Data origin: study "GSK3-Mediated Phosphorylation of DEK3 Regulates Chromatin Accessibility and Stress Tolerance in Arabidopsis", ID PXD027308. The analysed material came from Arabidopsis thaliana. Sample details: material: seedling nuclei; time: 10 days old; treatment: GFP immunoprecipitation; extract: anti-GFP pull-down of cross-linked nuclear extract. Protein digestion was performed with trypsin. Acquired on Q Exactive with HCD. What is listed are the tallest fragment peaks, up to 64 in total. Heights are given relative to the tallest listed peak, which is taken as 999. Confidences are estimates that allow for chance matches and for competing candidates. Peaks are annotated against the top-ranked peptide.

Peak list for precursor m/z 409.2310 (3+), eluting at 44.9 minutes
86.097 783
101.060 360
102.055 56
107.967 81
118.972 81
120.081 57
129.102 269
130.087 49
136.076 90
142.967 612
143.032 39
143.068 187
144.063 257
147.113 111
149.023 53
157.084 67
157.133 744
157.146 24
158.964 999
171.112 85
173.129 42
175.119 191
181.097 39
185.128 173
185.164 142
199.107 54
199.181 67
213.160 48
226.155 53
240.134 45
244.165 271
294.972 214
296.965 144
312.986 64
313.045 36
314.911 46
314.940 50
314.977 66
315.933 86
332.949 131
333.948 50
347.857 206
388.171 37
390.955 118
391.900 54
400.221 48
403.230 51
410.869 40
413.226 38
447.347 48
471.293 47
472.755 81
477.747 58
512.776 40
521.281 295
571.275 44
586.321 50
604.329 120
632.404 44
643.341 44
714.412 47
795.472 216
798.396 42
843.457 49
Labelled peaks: y1+ +K (147.113), y2+ +P (244.165), y4+ +VQ (471.293), y5+ +D (586.321), y6+ +K (714.412), y7+ +E (843.457), y8++ +T (472.755), y9++ +P (521.281), y9+++ (347.857), b2+ +AL (185.128), y1-H2O+ (129.102), y1-NH3+ (130.087), y2-H2O+ (226.155), y7-H2O++ (413.226), a2+ (157.133), p-H2O+++ (403.230), int(PTEKD) (571.275), Imm-L/I (86.097), Imm-E (102.055)
Rank 1: ALPTEKDVQPK, 0.99
Formula: C54H92N14O18; Calculated mass: 1224.6714 Da; Error: -0.2 ppm; Explained intensity: 39%; Backbone bonds with an ion: 8 of 10; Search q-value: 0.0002; Neutral mass: 1224.671 Da